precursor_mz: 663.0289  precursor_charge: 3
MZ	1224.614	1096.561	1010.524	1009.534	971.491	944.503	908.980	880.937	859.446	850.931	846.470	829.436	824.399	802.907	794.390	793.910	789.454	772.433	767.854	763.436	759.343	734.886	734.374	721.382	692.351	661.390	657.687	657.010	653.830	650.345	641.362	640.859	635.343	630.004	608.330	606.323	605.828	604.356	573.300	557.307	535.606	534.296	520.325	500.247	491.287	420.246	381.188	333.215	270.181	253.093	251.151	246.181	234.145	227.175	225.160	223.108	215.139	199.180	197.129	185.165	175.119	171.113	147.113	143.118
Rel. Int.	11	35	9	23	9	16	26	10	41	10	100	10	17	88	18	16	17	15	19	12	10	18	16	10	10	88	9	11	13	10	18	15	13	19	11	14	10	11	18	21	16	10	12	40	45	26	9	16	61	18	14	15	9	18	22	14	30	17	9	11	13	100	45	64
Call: VAVLHDKQSYGQGIASSVK
P(correct): 0.99
Also possible: nothing close
PTMs: none
Formula: C87H143N25O28
Mass error: +5.7 ppm
Share of listed intensity explained: 70%
Bond coverage: 18 of 18
Precursor neutral mass: 1986.065 Da
Peaks accounted for: b2 171.113 | y9 846.470 | y7 661.390 | y15++ 802.907 | a2 143.118 | b3 270.181 | y1 147.113 | y5 491.287 | y16++ 859.446 | y11 1096.561 | y17++ 908.980 | y4 420.246 | y10 1009.534 | y18+++ 630.004 | y15-NH3++ 794.390 | internal-HD 253.093 | y16+++ 573.300 | y8 789.454 | y15-H2O++ 793.910 | y14++ 734.374 | y18++ 944.503 | y3 333.215 | y8-NH3 772.433 | y2 246.181 | internal-LH 251.151 | y17+++ 606.323 | b6 635.343 | b5 520.325 | b7 763.436 | y12 1224.614 | b13++ 692.351 | y9-NH3 829.436 | y16-NH3++ 850.931 | internal-HDK 381.188

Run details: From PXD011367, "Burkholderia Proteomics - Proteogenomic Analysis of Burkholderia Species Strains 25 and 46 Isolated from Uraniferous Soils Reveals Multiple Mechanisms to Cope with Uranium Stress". Sample source (organism): Burkholderia sp. H5.7(2011). The digesting enzyme was trypsin. Spectra from Q Exactive.